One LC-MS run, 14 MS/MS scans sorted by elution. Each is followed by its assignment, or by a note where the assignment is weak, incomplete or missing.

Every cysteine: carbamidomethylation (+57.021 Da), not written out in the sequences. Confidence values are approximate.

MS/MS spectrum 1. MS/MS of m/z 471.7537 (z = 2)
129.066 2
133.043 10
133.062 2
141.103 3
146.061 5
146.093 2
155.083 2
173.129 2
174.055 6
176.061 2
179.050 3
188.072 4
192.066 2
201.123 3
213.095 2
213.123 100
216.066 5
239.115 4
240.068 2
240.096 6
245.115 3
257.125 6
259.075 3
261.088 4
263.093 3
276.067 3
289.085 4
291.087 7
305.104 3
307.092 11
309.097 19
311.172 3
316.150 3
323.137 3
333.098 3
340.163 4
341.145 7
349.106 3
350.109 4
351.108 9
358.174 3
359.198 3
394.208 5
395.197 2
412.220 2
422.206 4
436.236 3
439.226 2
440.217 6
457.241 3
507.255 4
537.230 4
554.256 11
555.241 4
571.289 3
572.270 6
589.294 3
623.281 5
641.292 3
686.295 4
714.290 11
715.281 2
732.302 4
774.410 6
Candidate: APGPLSTSGR
Probability correct: 0.70
Other possibilities: none close
Neutral mass: 941.493 Da
Interpreted peaks: a_2 at 141.103, y_7++ at 359.198, y_9++ at 436.236, y_5 at 507.255, y_8 at 774.410

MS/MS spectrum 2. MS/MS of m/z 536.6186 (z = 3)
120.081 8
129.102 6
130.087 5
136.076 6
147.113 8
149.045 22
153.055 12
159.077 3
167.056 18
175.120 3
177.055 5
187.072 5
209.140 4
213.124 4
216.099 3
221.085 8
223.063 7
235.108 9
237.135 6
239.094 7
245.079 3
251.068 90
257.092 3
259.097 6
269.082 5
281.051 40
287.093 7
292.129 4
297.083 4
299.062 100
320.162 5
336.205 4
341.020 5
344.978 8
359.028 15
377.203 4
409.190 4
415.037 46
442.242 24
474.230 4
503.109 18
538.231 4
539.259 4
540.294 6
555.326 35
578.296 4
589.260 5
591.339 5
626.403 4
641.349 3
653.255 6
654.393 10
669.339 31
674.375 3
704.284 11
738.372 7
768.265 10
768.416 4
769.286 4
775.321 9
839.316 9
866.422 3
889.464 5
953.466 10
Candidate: RAVDIVSQM[Oxidation]TLTEK isolated at M+1
Probability correct: 0.99
Other possibilities: none close
Modified residues: oxidation on M9; Calculated mass: 1605.8396 Da; Neutral mass: 1606.834 Da (M+1 peak)
Interpreted peaks: y_1-H2O at 129.102, y_1-NH3 at 130.087, y_1 at 147.113, y_4-NH3++ at 237.135, y_3 at 377.203, b_4 at 442.242, b_5 at 555.326, y_5 at 591.339, a_6 at 626.403, b_6 at 654.393, y_6-CH4SO at 674.375, y_6 at 738.372, y_7 at 866.422, y_8-CH4SO at 889.464, y_8 at 953.466

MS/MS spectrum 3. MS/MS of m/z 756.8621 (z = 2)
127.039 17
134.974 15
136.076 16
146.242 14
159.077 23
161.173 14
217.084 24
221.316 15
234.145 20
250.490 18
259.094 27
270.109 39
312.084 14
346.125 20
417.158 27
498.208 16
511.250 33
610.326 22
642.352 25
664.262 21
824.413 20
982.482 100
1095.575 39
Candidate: ASEELGTDVVYNSK isolated at M+1
Probability correct: 0.99
Other possibilities: none close
Modified residues: none; Calculated mass: 1510.7151 Da; Neutral mass: 1511.710 Da (M+1 peak)
Interpreted peaks: Y immonium at 136.076, b_2 at 159.077, SE internal at 217.084, y_2 at 234.145, EE internal at 259.094, b_3-H2O at 270.109, SEE internal at 346.125, b_4 at 417.158, y_4 at 511.250, y_5 at 610.326, y_7 at 824.413, y_9 at 982.482, y_10 at 1095.575

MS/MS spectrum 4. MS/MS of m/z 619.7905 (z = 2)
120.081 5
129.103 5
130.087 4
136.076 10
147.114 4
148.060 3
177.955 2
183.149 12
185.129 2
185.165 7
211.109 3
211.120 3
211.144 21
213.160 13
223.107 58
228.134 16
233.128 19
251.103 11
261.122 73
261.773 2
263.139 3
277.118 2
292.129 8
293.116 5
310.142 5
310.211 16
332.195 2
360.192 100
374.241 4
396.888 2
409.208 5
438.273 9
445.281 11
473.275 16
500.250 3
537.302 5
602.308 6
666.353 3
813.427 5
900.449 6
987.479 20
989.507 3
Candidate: SYSSFEYGAVK isolated at M+1
Probability correct: 0.99
Other possibilities: none close
Modified residues: none; Calculated mass: 1236.5663 Da; Neutral mass: 1237.566 Da (M+1 peak)
Interpreted peaks: F immonium at 120.081, y_1-H2O at 129.103, y_1-NH3 at 130.087, Y immonium at 136.076, y_1 at 147.114, a_2 at 223.107, GAV internal at 228.134, b_2 at 251.103, YGA internal at 292.129, a_3 at 310.142, y_4 at 374.241, y_5 at 537.302, y_6 at 666.353, y_7 at 813.427, y_8 at 900.449, y_9 at 987.479

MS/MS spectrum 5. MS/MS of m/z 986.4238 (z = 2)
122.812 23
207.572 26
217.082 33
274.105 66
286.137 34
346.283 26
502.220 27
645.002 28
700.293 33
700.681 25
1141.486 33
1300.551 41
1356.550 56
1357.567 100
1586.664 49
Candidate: SEGIDIGAGQFCDQSDSGK isolated at M+1
Probability correct: 0.60
Other possibilities: none close
Neutral mass: 1970.833 Da (M+1 peak)
Interpreted peaks: b_2 at 217.082, b_3 at 274.105, b_5 at 502.220, y_13 at 1356.550

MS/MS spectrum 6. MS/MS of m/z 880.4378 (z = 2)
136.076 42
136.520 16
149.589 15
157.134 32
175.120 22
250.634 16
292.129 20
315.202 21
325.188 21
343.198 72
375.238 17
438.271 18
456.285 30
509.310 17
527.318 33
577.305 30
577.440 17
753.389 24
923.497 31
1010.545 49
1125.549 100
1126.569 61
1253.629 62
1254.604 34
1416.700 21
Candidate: AIGTYQN[Deamidated]SGLSQYTVR isolated at M+1
Probability correct: 0.85
Other possibilities: none close
Modified residues: deamidation on N7; Calculated mass: 1757.8584 Da; Neutral mass: 1758.861 Da (M+1 peak)
Interpreted peaks: Y immonium at 136.076, a_2 at 157.134, y_1 at 175.120, YQ internal at 292.129, a_4 at 315.202, b_4-H2O at 325.188, b_4 at 343.198, y_3 at 375.238, y_6 at 753.389, y_8 at 923.497, y_9 at 1010.545, y_10 at 1125.549, y_11 at 1253.629, y_12 at 1416.700

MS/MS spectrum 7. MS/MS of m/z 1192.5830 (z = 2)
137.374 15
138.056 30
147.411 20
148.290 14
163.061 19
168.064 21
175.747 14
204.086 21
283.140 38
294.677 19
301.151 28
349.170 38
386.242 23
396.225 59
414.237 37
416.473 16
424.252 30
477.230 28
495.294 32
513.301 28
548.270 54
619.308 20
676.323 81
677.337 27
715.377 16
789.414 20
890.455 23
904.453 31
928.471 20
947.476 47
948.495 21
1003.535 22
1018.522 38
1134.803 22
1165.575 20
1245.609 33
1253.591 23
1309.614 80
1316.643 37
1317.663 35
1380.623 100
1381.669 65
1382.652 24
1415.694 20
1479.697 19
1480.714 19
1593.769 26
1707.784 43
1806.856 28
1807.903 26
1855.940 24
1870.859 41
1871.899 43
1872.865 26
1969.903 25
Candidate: AAASIVYNNVAGSM[Oxidation]AGTLGAAQSDK isolated at M+1
Probability correct: 0.99
Other possibilities: none close
Modified residues: oxidation on M14; Calculated mass: 2382.1485 Da; Neutral mass: 2383.151 Da (M+1 peak)
Interpreted peaks: b_4-H2O at 283.140, b_4 at 301.151, y_3 at 349.170, a_5 at 386.242, b_5-H2O at 396.225, b_5 at 414.237, y_4 at 477.230, b_6-H2O at 495.294, b_6 at 513.301, y_5 at 548.270, y_6 at 619.308, y_7 at 676.323, y_8 at 789.414, y_9 at 890.455, b_9 at 904.453, y_10 at 947.476, b_10 at 1003.535, y_11 at 1018.522, y_12 at 1165.575, y_14-CH4SO at 1245.609, y_14 at 1309.614, y_15-CH4SO at 1316.643, y_15 at 1380.623, y_16 at 1479.697, y_17 at 1593.769, y_18 at 1707.784, y_19-CH4SO at 1806.856, y_19 at 1870.859, y_20 at 1969.903

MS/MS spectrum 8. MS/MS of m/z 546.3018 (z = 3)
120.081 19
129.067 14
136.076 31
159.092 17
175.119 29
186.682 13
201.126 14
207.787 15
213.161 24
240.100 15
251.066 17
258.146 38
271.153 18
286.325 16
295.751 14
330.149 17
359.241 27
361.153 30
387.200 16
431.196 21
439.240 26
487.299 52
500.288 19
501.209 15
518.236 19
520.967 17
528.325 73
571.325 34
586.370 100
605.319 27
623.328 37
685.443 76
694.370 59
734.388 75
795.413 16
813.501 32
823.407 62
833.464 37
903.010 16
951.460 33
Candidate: NRPAPSAEQVVQALR isolated at M+1
Probability correct: 0.99
Other possibilities: none close
Modified residues: none; Calculated mass: 1634.8853 Da; Neutral mass: 1635.884 Da (M+1 peak)
Interpreted peaks: y_1 at 175.119, b_2 at 271.153, y_3 at 359.241, b_4 at 439.240, y_4 at 487.299, y_5 at 586.370, b_6-H2O at 605.319, b_6 at 623.328, y_6 at 685.443, b_7 at 694.370, a_8 at 795.413, y_7 at 813.501, b_8 at 823.407, b_9 at 951.460

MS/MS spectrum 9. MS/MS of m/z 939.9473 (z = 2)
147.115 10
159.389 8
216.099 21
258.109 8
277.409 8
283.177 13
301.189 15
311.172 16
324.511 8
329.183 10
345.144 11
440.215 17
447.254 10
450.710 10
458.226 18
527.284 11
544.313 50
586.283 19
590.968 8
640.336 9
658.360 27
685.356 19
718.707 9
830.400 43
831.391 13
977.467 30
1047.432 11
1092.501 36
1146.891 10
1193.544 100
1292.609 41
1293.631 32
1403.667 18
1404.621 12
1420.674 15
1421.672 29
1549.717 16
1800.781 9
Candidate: AGSLEQVTDFGDNPSNVK isolated at M+1
Probability correct: 0.99
Other possibilities: none close
Modified residues: none; Calculated mass: 1876.8803 Da; Neutral mass: 1877.880 Da (M+1 peak)
Interpreted peaks: y_1 at 147.115, b_3 at 216.099, EQ internal at 258.109, a_4 at 301.189, b_4-H2O at 311.172, b_4 at 329.183, b_5-H2O at 440.215, y_4 at 447.254, b_5 at 458.226, y_5-NH3 at 527.284, y_5 at 544.313, b_6 at 586.283, y_6-H2O at 640.336, y_6 at 658.360, b_7 at 685.356, y_8 at 830.400, y_9 at 977.467, y_10 at 1092.501, y_11 at 1193.544, y_12 at 1292.609, y_13-NH3 at 1403.667, y_13 at 1420.674, y_13 M+1 at 1421.672, y_14 at 1549.717

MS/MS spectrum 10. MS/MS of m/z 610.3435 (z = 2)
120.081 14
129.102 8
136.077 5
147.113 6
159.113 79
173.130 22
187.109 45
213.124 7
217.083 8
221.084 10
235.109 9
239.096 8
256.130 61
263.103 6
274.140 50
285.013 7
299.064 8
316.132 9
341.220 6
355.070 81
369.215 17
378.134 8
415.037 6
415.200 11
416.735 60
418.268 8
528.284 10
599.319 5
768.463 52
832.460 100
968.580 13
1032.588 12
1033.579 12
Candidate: SVSIPM[Oxidation]AVLASK isolated at M+1
Probability correct: 0.80
Other possibilities: none close
Neutral mass: 1218.672 Da (M+1 peak)
Interpreted peaks: y_1-H2O at 129.102, y_1 at 147.113, a_2 at 159.113, b_2 at 187.109, b_3-H2O at 256.130, b_3 at 274.140, PM[Oxidation]A internal at 316.132, b_4-H2O at 369.215, PM[Oxidation]AV internal at 415.200, y_8++ at 416.735, y_4 at 418.268, PM[Oxidation]AVL internal at 528.284, y_8-CH4SO at 768.463, y_8 at 832.460, y_10-CH4SO at 968.580, y_10 at 1032.588

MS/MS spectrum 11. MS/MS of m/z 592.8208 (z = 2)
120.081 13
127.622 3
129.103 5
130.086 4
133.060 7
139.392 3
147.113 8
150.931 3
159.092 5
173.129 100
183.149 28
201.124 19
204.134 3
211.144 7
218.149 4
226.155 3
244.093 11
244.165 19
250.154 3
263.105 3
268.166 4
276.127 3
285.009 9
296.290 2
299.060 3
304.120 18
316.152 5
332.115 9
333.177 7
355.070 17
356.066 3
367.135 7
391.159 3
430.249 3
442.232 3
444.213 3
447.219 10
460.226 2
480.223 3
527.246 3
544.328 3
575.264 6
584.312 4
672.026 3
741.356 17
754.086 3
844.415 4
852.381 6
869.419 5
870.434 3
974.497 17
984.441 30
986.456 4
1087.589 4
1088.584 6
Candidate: PLGTGTDLWPK
Probability correct: 0.99
Other possibilities: none close
Modified residues: none; Calculated mass: 1183.6237 Da; Neutral mass: 1183.627 Da
Interpreted peaks: y_1-H2O at 129.103, y_1-NH3 at 130.086, y_1 at 147.113, W immonium at 159.092, a_2 at 183.149, b_2 at 211.144, y_2-H2O at 226.155, y_2 at 244.165, b_3-H2O at 250.154, b_3 at 268.166, y_3 at 430.249, prec-NH3++ at 584.312, y_9 at 974.497, y_10 at 1087.589, y_10 M+1 at 1088.584

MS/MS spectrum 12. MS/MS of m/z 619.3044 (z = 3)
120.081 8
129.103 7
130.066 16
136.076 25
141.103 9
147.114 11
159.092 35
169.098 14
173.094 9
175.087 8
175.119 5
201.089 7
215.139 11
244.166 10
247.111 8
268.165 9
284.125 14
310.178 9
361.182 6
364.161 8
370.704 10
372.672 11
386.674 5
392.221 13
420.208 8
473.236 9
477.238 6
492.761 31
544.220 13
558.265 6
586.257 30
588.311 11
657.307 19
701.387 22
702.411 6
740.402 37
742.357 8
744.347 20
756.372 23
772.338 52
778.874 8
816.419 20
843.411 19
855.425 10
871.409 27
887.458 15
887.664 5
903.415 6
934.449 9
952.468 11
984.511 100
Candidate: DREGQWVPADINLGER isolated at M+1
Probability correct: 0.99
Other possibilities: none close
Modified residues: none; Calculated mass: 1853.9020 Da; Neutral mass: 1854.891 Da (M+1 peak)
Interpreted peaks: PA-CO internal at 141.103, W immonium at 159.092, PA internal at 169.098, y_1 at 175.119, b_3++ at 201.089, VPA internal at 268.165, PAD internal at 284.125, y_3 at 361.182, b_6++ at 386.674, y_9++ at 492.761, a_5 at 558.265, b_5 at 586.257, y_5 at 588.311, y_6 at 701.387, a_6 at 744.347, b_6 at 772.338, y_7 at 816.419, a_7 at 843.411, b_7 at 871.409, y_8 at 887.458, y_9 at 984.511

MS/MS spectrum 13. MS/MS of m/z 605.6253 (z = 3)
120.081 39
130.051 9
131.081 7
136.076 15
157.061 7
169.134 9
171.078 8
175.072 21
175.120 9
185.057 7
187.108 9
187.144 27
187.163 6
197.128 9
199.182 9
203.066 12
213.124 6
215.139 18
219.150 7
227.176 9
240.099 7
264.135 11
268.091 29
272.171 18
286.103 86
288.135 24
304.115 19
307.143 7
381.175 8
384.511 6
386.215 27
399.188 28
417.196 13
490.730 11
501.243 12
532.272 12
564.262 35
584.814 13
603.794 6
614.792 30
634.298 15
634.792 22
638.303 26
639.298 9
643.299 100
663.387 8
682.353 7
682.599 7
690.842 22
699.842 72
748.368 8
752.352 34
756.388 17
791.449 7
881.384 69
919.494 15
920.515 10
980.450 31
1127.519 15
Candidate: DSTLLGTFVENHDNPR
Probability correct: 0.99
Other possibilities: none close
Modified residues: none; Calculated mass: 1813.8595 Da; Neutral mass: 1813.854 Da
Interpreted peaks: F immonium at 120.081, a_2 at 175.072, y_1 at 175.120, b_2-H2O at 185.057, TL-CO internal at 187.144, TL-H2O internal at 197.128, LL-CO internal at 199.182, b_2 at 203.066, TL internal at 215.139, LL internal at 227.176, y_2 at 272.171, b_3-H2O at 286.103, b_3 at 304.115, y_3 at 386.215, b_4-H2O at 399.188, b_4 at 417.196, y_8++ at 490.730, y_4 at 501.243, y_9++ at 564.262, y_10++ at 614.792, y_11-H2O++ at 634.298, y_11-NH3++ at 634.792, y_5 at 638.303, y_11++ at 643.299, y_12-H2O++ at 690.842, y_12++ at 699.842, y_6 at 752.352, y_13++ at 756.388, y_7 at 881.384, y_8 at 980.450, y_9 at 1127.519

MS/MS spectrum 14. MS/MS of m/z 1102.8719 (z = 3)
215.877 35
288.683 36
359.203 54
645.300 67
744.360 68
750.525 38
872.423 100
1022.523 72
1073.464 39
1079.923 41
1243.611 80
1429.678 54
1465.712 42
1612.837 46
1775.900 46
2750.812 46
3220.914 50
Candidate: INLQVHSTEPAFQFYTGQGTNVGAVDGNPSR isolated at M+2
Probability correct: 0.70
Other possibilities: INLQVHSTEPAFQFYTGQ[Deamidated]GTNVGAVDGNPSR isolated at M+1 (0.20)
The extra dalton could be deamidation or an isotope peak.
Neutral mass: 3305.594 Da (M+2 peak)
Interpreted peaks under the best match: y_3 at 359.203, y_6 at 645.300, y_7 at 744.360, y_9 at 872.423, b_9 at 1022.523, y_13 at 1243.611, b_14 at 1612.837, b_15 at 1775.900

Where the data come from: Species listed for the study: Lathyrus oleraceus and Aspergillus oryzae RIB40. Sample details: material: aqueous extract of colonized pea; time: 7 days; medium: whole yellow pea (solid-state fermentation). Digestion was done with trypsin. Analysis was carried out on Orbitrap Exploris 480.